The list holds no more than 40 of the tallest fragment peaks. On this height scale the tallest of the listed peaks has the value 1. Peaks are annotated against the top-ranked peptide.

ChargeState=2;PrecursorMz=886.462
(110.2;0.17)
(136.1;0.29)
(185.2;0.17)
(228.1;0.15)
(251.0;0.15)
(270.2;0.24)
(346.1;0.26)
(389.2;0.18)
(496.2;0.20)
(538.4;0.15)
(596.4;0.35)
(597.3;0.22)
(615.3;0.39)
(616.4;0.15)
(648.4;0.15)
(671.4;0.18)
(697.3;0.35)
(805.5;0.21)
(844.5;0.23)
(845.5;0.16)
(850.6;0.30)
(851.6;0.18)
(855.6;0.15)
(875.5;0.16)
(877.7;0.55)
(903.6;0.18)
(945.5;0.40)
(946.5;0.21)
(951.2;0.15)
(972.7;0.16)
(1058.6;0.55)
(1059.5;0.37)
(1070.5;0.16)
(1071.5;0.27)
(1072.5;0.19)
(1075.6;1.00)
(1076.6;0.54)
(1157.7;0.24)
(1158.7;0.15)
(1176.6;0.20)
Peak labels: y10 at 1058.6, parent-H2O++ at 877.7, y9 at 945.5, y6 or b6 at 615.3, y10 iso1 at 1059.5, y11 at 1157.7, y8 at 844.5, y9 iso1 at 946.5, b4 at 389.2, b2-H2O at 185.2, y11 iso1 at 1158.7, y2-H2O at 228.1
Plausible peptides:
1. DSEGLLVLTNDGALQAR	90%
PTMs: none
Formula: C74H126N22O28
Monoisotopic mass: 1770.9112 Da
Backbone bonds with an ion: 5 of 16

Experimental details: Protease for the digest: trypsin. The instrument was Orbitrap Fusion, and the fragmentation method was HCD. Fragment tolerance: 0.5 m/z.